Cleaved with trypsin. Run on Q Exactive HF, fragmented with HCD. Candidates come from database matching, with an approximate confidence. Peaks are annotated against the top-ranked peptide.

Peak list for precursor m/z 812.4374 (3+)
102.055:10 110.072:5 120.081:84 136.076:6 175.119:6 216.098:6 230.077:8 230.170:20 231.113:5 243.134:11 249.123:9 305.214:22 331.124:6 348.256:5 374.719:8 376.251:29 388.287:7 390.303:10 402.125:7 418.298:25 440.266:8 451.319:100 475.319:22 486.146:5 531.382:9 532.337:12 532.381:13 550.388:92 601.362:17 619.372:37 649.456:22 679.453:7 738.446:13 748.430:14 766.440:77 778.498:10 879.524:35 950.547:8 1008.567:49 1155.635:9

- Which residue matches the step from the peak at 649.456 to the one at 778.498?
  The separation is 129.042, consistent with glutamate (E) at residue mass 129.043.

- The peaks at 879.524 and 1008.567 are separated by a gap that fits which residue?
  The residue mass of glutamate (E) is 129.043, which matches the gap of 129.043.

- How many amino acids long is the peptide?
  Length: 17 residues.

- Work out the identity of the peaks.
  immonium E 102.055
immonium F 120.081
internal TN 216.098
internal ND 230.077
internal FT-H2O 231.113
internal LE 243.134
internal FT 249.123
whole tag 305.214
internal TND 331.124
a1 348.256
b1 376.251
internal NDGD 402.125
y1 451.319
b2 475.319
b3 532.337
y2 550.388
b4-H2O 601.362
b4 619.372
y3 649.456
a5 738.446
b5-H2O 748.430
b5 766.440
y4 778.498
b6 879.524
y6 950.547
b7 1008.567
b8 1155.635

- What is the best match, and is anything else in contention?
  (tmtpro)-AVGSFLEFTNDGDEVVK(tmtpro) (prob. 99%)